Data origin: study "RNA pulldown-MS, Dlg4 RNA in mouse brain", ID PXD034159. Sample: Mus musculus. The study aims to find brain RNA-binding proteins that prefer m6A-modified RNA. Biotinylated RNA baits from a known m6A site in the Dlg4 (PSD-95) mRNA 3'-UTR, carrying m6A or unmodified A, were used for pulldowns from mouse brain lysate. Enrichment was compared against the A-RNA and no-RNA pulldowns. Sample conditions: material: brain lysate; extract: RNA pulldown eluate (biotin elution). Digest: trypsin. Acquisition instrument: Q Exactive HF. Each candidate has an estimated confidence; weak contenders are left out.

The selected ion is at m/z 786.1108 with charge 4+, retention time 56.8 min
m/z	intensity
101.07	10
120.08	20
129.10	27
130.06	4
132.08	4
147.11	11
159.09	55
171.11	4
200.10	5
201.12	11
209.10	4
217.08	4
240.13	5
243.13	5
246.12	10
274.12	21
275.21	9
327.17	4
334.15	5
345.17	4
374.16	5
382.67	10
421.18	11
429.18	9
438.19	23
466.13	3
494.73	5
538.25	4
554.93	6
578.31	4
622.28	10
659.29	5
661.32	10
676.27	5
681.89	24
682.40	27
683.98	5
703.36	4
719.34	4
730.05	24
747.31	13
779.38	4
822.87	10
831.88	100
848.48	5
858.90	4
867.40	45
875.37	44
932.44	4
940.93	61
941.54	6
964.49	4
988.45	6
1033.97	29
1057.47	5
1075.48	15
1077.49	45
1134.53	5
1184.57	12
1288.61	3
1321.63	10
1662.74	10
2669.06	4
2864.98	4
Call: TDKDSEAQISWFAPEDHGYGTEVSSEKK
Estimated confidence: 99%
Monoisotopic mass: 3140.4211 Da
Mass error: -2.2 ppm
Intensity explained: 79%
Cleavages seen: 17 of 27
Taxon: Mus musculus
Neutral mass: 3140.414 Da
Peak labels:
831.88	y15(2+)
940.93	y17(2+)
159.09	imm W
1077.49	y19(2+)
867.40	y16(2+)
875.37	b8
1033.97	y18(2+)
129.10	y1-H2O
438.19	b8(2+)
274.12	b5(2+)
120.08	imm F
1075.48	b10
747.31	b7
1184.57	y11
421.18	internal SWF
147.11	y1
201.12	internal IS
661.32	y12(2+)
1662.74	y15
822.87	y15-H2O(2+)
1321.63	y12
101.07	imm Q
622.28	b11-H2O(2+)
275.21	y2
429.18	b8-H2O(2+)
554.93	y15(3+)
988.45	b9
374.16	b7(2+)
1057.47	b10-H2O
494.73	b9(2+)
676.27	b6
200.10	internal AQ
334.15	internal WF
964.49	y9
345.17	b3
217.08	b2
578.31	y5
538.25	b10(2+)
327.17	b3-H2O